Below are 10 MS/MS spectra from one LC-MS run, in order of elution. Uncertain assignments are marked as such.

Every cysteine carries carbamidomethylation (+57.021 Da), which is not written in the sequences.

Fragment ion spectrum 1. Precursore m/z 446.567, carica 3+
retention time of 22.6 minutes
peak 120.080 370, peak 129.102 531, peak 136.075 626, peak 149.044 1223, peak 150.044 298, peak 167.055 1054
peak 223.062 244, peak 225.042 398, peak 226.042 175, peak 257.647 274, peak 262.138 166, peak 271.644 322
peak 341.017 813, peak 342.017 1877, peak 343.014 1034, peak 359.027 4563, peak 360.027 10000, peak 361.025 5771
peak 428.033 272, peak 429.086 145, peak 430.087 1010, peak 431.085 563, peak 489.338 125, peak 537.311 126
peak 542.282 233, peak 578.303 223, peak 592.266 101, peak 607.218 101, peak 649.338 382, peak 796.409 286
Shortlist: {"HLGPHFAAQGFR": "90%"}
Fragment ions:
ion	m/z
y6	649.338
Imm-F	120.080
b5++	271.644
y7	796.409
b5	542.282
y5	578.303

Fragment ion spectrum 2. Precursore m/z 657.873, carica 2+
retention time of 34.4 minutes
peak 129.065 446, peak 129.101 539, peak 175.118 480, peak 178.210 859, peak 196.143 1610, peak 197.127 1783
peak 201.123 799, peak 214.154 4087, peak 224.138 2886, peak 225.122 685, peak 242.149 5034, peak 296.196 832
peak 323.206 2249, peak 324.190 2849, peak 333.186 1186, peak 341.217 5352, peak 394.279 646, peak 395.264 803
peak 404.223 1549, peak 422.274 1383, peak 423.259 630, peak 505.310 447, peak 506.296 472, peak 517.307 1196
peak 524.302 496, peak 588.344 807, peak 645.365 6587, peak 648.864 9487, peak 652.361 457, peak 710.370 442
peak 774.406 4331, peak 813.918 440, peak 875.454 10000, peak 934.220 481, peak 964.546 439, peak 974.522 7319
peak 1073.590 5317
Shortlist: {"QLVVTEGALAGTR": "99%"}
Fragment ions:
ion	m/z
y9	875.454
precursor-H2O++	648.864
y10	974.522
y7	645.365
b3	341.217
y11	1073.590
b2	242.149
y8	774.406
a2	214.154
b2-H2O	224.138
b3-NH3	324.190
b3-H2O	323.206
y4	404.223
b4-H2O	422.274
y5	517.307
y3	333.186
y6	588.344
int(VT)	201.123
b2-NH3	225.122
b4-NH3	423.259
b5-NH3	524.302
y1	175.118
b6-H2O	652.361
int(GA)	129.065
b7-NH3	710.370
b10-H2O	964.546

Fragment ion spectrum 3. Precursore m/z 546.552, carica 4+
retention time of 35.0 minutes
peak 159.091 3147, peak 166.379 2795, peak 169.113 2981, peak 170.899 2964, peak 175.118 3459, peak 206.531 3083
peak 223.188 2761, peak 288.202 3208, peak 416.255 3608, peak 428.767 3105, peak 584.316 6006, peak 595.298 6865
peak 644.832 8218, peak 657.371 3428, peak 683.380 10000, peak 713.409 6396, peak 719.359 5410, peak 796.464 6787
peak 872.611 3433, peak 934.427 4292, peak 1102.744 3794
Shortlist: {"RGVAEAVLVVGVVSNDSNNKR": "90%"}
Fragment ions:
ion	m/z
b7	683.380
y12++	644.832
y11++	595.298
b8	796.464
b6	584.316
y8	934.427
y1	175.118

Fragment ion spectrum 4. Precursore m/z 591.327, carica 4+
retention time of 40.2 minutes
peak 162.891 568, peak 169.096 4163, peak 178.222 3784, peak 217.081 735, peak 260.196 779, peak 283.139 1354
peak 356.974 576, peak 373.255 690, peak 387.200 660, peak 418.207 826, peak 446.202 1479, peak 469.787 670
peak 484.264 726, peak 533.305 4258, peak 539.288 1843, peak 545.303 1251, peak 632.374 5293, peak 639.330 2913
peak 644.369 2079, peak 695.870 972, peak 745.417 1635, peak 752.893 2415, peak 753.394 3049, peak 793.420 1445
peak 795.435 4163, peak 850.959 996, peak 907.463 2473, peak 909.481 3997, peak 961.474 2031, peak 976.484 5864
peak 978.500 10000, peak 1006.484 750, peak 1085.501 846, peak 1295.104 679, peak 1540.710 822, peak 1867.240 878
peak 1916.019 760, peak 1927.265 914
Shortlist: {"RVALVGQHAETDLNITVGDVVR": "90%"}
Fragment ions:
ion	m/z
b17++	909.481
b14++ iso1	753.394
b12++	639.330
b14++	752.893
y6	644.369
y7	745.417
y5	545.303
b16-H2O++	850.959
b13++	695.870
y3	373.255

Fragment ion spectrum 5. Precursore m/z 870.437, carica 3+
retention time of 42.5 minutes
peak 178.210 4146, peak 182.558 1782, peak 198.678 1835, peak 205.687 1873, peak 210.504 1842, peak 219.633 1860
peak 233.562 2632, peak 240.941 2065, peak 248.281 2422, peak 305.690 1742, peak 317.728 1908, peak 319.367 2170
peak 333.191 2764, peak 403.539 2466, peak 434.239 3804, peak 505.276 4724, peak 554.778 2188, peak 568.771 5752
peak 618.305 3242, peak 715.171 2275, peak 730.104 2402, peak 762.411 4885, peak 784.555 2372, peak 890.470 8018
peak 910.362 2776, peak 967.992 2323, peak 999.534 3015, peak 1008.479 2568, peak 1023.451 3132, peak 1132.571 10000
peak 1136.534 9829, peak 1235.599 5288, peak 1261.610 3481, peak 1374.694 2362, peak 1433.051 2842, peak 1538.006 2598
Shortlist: {"ILSSHYSGYQVLEGGQGAGTVATWK": "90%"}
Fragment ions:
ion	m/z
y12	1132.571
b10	1136.534
y9	890.470
b10++	568.771
b11	1235.599
y7	762.411
y4	505.276
y3	434.239
y13	1261.610
b11++	618.305
y2	333.191
b9	1008.479
y14	1374.694

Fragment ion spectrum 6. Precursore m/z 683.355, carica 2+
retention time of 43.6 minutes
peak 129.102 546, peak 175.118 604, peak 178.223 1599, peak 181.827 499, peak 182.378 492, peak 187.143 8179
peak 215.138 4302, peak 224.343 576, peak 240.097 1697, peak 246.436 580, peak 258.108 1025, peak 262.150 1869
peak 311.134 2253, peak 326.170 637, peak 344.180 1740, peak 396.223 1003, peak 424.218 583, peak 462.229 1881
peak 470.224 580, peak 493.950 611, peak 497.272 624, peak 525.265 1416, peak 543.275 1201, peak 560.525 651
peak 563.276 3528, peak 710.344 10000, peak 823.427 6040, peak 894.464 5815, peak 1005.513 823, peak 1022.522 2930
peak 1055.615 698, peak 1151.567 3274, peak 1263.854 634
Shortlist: {"TLEQAIFTAESR": "99%"}
Fragment ions:
ion	m/z
y6	710.344
a2	187.143
y7	823.427
y8	894.464
b2	215.138
y5	563.276
y10	1151.567
y9	1022.522
y4	462.229
y2	262.150
b3	344.180
int(EQ-H2O)	240.097
b5-H2O	525.265
b5	543.275
int(EQ)	258.108
b3-H2O	326.170
y1	175.118

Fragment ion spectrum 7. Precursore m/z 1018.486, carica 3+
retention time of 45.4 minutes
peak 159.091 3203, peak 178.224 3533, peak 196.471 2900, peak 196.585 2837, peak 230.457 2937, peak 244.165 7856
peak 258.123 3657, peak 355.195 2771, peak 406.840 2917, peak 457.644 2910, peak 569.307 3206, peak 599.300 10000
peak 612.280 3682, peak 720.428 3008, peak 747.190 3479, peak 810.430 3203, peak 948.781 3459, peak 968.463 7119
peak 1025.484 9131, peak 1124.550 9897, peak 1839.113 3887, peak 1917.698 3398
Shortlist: {"WASCNIFSTQDHAAAAVVVGPNGTPEEPK": "60%"}
Fragment ions:
ion	m/z
y5	599.300
y11	1124.550
y10	1025.484
y2	244.165
y9	968.463
b2	258.123
Imm-W	159.091
y3-H2O	355.195

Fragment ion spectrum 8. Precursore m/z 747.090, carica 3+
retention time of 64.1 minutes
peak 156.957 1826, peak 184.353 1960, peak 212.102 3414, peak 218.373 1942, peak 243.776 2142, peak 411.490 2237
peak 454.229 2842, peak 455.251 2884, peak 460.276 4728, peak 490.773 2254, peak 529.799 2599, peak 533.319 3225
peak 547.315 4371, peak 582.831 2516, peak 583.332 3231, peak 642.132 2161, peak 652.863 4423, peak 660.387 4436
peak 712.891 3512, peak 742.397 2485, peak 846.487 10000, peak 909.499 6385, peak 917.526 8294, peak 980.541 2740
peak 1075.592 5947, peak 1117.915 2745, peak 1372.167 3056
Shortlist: {"IGPADKVLDLAAGTAVSTVELAK": "90%"}
Fragment ions:
ion	m/z
y8	846.487
y9	917.526
b9	909.499
y11	1075.592
y4	460.276
y6	660.387
b14-H2O++	652.863
b11++	547.315
b12++ iso1	583.332
b9++	455.251
b5	454.229
b12++	582.831

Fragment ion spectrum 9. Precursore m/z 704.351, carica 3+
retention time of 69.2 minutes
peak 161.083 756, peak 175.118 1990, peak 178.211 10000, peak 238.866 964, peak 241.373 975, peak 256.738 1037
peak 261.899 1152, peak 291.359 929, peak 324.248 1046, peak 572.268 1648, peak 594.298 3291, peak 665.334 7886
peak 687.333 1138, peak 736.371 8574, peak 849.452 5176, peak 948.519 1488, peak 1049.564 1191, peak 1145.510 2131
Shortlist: {"ASDNAIVEDFTVLAAQYQR": "90%"}
Fragment ions:
ion	m/z
y6	736.371
y5	665.334
y7	849.452
y4	594.298
b11-H2O	1145.510
y1	175.118
b6	572.268
y8	948.519
y9	1049.564

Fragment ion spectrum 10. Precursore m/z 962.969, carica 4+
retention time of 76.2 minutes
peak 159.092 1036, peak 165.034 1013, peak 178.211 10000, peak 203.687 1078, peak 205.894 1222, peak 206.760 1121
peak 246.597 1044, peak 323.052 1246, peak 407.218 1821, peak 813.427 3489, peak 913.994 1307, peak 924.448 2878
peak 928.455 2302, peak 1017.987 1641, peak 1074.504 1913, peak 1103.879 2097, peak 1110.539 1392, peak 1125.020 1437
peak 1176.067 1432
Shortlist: {"TAFFGPPSQIGPELGTTNWADIFSTVADDPAEANRR": "60%"}
Fragment ions:
ion	m/z
y7	813.427
y17++	924.448
y8	928.455
y19++	1074.504
y7++	407.218
y20++	1125.020
Imm-W	159.092

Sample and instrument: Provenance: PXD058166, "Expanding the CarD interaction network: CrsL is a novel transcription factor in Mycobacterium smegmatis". The sample was prepared from Mycolicibacterium smegmatis. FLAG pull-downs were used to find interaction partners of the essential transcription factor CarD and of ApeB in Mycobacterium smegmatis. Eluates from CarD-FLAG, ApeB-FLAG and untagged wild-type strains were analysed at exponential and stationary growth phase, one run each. Proteolytic enzyme: trypsin. Run on Orbitrap Fusion Lumos, fragmented with HCD.